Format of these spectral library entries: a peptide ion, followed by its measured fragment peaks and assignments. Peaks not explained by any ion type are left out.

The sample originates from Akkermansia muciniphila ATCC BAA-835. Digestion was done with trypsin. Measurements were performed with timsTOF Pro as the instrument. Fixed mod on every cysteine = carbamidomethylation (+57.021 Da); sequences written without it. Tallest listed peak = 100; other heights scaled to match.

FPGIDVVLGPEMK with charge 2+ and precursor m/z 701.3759
278.153  2% y2;
302.151  4% b3;
389.183  2% y3-H2O;
530.255  4% b5;
561.269  5% y5;
629.333  2% b6;
674.344  5% y6;
728.395  1% b7;
872.494  1% y8;
987.511  3% y9;
1157.616  1% y11;
1254.671  13% y12;
1401.740  100% p
Match probability: 0.99

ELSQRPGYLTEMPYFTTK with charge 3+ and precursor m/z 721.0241
215.139  9% a2;
349.201  3% y3;
457.227  7% b8-H2O²⁺;
466.233  5% b8²⁺;
522.777  6% b9²⁺;
573.300  15% b10²⁺;
596.313  15% b5-H2O;
614.326  7% b5;
659.336  10% y5;
750.393  4% b7-H2O;
751.386  6% b7-NH3;
756.388  100% y6;
774.369  9% y13²⁺;
887.432  32% y7;
913.448  21% b8-H2O;
931.458  6% b8;
1016.465  8% y8;
1044.547  15% b9;
1117.519  28% y9;
1127.575  33% b10-H2O;
1256.628  23% b11-H2O;
1274.634  20% b11;
1387.662  11% b12-H2O;
1405.661  8% b12;
1703.825  11% y14;
1831.895  11% y15;
1918.933  77% y16;
2161.054  37% p
Match probability: 0.99